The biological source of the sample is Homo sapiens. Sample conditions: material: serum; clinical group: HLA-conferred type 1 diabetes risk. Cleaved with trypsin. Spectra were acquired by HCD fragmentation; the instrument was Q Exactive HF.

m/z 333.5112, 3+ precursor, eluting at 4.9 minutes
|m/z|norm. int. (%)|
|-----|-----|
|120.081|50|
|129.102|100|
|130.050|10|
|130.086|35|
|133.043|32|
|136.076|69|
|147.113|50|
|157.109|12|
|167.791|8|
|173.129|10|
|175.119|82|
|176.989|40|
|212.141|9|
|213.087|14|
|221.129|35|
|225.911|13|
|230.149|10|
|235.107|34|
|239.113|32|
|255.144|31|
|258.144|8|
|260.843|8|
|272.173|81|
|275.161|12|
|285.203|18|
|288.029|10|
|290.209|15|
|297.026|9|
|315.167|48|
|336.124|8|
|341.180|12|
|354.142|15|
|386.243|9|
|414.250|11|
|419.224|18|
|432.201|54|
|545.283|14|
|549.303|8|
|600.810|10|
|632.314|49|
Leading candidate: KTHSLC(cam)PR
Estimated probability: 0.99
Lower-ranked matches: nothing close
PTMs: carbamidomethylation on C6
Formula: C41H71N15O12S
Mass error: -1.0 ppm
Intensity explained: 35%
Cleavages seen: 6 of 7
Taxon: Homo sapiens
Observed mass: 997.512 Da
Peak labels: imm(C(cam)) = 133.04, y1-18 = 157.11, y1 = 175.12, b2-18 = 212.14, b2 = 230.15, y2-17 = 255.14, y2 = 272.17, b5-18(2+) = 275.16, y3 = 432.20, y4 = 545.28, y5 = 632.31